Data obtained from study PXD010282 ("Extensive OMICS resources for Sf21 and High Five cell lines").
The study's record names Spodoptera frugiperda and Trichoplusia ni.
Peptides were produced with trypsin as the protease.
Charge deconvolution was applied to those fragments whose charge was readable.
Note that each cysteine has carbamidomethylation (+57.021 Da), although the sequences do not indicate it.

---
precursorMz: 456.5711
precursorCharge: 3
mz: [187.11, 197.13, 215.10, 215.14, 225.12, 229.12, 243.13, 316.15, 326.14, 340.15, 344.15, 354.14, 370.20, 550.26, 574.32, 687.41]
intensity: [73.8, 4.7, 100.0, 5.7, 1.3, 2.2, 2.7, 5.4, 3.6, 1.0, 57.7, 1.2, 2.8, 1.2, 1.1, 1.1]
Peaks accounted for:
y(5)	574.32
y(6) +L	687.41
b(3) +DHT	354.14
b(5) +PV	550.26
Proposed peptide: DHTPVMLNEALK (highly likely)
Modifications: none
Elemental formula: C59H98N16O19S
Monoisotopic mass: 1366.6915 Da
Explained intensity: 2%
Bond coverage: 4 of 11
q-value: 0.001
Source protein: Probable methyltransferase-like protein 15 homolog (LOC113492471, A0A7E5VBQ0)
Taxon: Trichoplusia ni
Precursor neutral mass: 1366.691 Da
Order not shown by the fragments: D1-T3, P4-V5, N8-K12